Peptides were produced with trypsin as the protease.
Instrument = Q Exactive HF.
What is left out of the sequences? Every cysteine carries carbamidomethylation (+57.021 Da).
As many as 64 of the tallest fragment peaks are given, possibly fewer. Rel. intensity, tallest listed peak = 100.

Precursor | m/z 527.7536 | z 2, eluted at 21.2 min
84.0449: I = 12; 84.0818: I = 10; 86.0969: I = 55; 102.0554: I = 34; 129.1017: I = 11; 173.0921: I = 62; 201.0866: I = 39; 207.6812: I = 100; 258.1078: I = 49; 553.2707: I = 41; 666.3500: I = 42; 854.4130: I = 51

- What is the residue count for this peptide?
  Residues: 9.

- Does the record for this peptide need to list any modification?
  None.

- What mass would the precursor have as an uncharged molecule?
  The expression (m/z − 1.00728) × 2 evaluates to 1053.493 Da.

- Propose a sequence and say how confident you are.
  AEGMLYTNR
Posterior probability: 0.99

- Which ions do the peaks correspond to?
  a2: 173.09
immonium L/I: 86.10
y7: 854.41
b3: 258.11
y5: 666.35
y4: 553.27
b2: 201.09
immonium E: 102.06
immonium E-H2O: 84.04